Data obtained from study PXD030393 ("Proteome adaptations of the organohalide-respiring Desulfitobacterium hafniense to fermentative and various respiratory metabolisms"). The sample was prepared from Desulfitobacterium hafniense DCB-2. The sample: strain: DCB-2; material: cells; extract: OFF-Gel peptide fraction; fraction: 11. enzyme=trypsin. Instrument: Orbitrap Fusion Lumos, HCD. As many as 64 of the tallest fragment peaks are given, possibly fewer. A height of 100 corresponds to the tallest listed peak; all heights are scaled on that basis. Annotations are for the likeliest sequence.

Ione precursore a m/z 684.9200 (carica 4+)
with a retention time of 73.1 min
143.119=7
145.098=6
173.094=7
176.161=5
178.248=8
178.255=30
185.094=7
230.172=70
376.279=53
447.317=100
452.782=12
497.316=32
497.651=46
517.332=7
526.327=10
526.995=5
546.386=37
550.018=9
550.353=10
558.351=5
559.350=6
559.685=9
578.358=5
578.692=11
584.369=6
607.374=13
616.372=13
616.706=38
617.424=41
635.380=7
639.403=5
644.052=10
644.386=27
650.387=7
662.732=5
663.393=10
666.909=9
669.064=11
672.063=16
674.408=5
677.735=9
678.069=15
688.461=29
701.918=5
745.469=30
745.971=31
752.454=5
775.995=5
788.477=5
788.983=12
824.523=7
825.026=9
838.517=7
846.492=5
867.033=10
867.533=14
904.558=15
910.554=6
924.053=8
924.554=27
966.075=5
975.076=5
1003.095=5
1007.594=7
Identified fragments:
- y1 +K[TMT6plex], 376.279
- y2 +A, 447.317
- y3 +V, 546.386
- y4 +A, 617.424
- y5 +A, 688.461
- b4, 904.558
- b4++, 452.782
- b7++ +K[TMT6plex]LD, 745.469
- b7+++, 497.316
- b8++ +S, 788.983
- b8+++, 526.327
- b9++ +V, 838.517
- b9+++, 559.350
- b10++ +G, 867.033
- b10+++, 578.358
- b11++ +N, 924.053
- b11+++, 616.372
- internal-TA-CO, 145.098
- internal-TA, 173.094
- intact tag, 230.172
- b7+++ iso1, 497.651
- b9+++ iso1, 559.685
- b10+++ iso1, 578.692
- b7++ iso1, 745.971
- b10++ iso1, 867.533
Best hit: [TMT6plex]-K[TMT6plex]TTDK[TMT6plex]LDSVGNTTAAVAK[TMT6plex]
Match confidence: near certain
Mods: a TMT 6/10/11-plex tag on the N-terminus, a TMT 6/10/11-plex tag on K1, a TMT 6/10/11-plex tag on K5 and a TMT 6/10/11-plex tag on K18; Calculated mass: 2735.6204 Da; Precursor mass error: +11.1 ppm; Share of listed intensity explained: 62%; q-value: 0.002; Protein match: Putative K(+)-stimulated pyrophosphate-energized sodium pump (hppA, B8FXV7); Position in protein: 445-462; Order not shown by the fragments: K1-D4, K5-D7